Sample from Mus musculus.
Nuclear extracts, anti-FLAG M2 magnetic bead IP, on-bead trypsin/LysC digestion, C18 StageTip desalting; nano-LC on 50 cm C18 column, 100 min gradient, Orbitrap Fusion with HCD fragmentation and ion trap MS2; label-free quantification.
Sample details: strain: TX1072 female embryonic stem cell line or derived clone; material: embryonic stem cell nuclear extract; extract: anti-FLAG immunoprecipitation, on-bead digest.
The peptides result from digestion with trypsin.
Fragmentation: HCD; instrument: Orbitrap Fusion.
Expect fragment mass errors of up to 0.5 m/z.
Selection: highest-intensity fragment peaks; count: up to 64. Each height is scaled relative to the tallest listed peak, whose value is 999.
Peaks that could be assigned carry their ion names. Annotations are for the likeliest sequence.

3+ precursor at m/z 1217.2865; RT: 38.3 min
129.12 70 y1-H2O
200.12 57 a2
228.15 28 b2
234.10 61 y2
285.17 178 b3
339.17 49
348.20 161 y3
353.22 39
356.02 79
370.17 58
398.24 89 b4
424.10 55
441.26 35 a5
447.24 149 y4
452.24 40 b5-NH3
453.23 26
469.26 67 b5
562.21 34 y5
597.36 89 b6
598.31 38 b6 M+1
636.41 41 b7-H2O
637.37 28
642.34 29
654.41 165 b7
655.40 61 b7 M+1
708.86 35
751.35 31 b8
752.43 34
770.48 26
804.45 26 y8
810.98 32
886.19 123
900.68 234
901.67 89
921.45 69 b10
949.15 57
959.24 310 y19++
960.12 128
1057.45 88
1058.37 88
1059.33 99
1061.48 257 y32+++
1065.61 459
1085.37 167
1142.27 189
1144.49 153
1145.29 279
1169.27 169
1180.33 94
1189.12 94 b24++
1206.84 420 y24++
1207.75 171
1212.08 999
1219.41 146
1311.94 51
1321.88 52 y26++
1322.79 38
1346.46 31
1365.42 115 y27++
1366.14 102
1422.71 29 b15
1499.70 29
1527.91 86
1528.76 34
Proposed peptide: LNGIAKGPGLSTEPSVPDAQVSTRPSQSAGNADVNSK
Estimated confidence: very high, 99%
Alternatives: none close
Molecular formula: C152H253N47O57
Theoretical neutral mass: 3648.8343 Da
Mass error: +0.9 ppm
Backbone bonds with an ion: 18 of 36
Observed mass: 3648.838 Da
Residues whose order the peaks leave open: L1-N2, G9-L10, T12-E13, P14-S15, V16-D18, A19-R24, P25-A29, G30-A32, S36-K37